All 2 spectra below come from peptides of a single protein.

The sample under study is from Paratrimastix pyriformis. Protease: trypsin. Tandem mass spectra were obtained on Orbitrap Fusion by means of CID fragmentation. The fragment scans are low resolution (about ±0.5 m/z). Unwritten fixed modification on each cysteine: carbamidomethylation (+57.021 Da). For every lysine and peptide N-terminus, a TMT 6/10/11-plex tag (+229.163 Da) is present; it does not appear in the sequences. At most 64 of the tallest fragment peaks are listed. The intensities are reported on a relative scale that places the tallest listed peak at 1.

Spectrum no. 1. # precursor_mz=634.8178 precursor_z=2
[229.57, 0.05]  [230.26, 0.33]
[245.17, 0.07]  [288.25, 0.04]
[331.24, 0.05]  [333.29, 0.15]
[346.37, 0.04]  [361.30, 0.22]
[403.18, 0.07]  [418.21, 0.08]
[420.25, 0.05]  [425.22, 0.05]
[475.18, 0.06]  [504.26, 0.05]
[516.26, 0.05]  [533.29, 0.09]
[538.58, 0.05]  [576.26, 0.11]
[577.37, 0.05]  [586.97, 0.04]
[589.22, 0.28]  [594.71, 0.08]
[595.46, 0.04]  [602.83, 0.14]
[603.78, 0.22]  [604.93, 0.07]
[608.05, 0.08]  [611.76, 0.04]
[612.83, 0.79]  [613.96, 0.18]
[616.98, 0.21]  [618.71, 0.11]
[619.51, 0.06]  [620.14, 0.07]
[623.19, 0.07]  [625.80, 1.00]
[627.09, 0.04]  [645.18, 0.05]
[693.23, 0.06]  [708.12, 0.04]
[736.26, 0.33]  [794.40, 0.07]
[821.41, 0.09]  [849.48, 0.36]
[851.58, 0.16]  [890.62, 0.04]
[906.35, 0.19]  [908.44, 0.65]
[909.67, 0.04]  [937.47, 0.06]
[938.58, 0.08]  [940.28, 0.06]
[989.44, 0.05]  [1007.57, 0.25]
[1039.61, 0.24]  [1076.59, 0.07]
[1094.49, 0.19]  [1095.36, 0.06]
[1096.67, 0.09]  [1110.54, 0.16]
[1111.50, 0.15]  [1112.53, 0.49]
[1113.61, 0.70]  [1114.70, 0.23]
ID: MGGTCLGTSR
Posterior probability: 99%
Other contenders: none found
Marked peaks: y2-17 at 245.17, a1 at 333.29, b1 at 361.30, y4-17 at 403.18, b2 at 418.21, y4 at 420.25, b3 at 475.18, y5-17 at 516.26, y5 at 533.29, b4 at 576.26, b4 M+1 at 577.37, prec-18^2 at 625.80, y6 at 693.23, b5 at 736.26, y7 at 794.40, a6 at 821.41, b6 at 849.48, y8 at 851.58, b7 at 906.35, y9 at 908.44, b8-18 at 989.44, b8 at 1007.57, b9-18 at 1076.59, b9 at 1094.49, b9 M+1 at 1095.36

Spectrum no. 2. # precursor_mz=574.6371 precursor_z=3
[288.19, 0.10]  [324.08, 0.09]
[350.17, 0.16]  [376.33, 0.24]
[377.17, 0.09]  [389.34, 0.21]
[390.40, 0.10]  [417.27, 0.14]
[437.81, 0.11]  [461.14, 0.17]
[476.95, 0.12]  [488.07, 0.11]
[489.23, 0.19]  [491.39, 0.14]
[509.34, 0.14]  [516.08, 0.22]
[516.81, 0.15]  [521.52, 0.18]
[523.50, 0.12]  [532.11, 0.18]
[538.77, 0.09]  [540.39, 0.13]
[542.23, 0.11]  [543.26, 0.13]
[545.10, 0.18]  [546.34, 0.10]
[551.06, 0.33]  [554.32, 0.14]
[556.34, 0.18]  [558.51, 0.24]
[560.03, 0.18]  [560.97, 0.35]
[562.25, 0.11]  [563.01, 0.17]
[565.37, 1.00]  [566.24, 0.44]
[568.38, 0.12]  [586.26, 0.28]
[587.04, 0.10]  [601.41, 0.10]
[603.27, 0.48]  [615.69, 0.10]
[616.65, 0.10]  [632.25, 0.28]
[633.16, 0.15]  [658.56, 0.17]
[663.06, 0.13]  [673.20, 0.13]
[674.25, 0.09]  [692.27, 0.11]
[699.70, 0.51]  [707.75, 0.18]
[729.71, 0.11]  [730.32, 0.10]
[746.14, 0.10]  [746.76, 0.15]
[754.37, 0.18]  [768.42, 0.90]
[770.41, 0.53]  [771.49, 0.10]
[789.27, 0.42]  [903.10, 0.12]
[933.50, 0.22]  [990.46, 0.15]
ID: ADVALAYWAAHHPA
Posterior probability: 99%
Other contenders: none found
Marked peaks: y3 at 324.08, y4 at 461.14, y8^2 at 476.95, y5 at 532.11, b4 at 586.26, y6 at 603.27, b11^2 at 699.70, b12^2 at 768.42, b6 at 770.41, b6 M+1 at 771.49, y7 at 789.27, b7 at 933.50

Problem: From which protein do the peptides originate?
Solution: Pyrophosphate:fructose 6-phosphate phosphotransferase (PAPYR_7759, A0ABQ8UHM6).

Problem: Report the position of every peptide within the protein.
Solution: MGGTCLGTSR (208-217), ADVALAYWAAHHPA (390-403).

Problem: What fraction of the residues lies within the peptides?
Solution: The protein has 599 residues and they cover 24 of them (4%).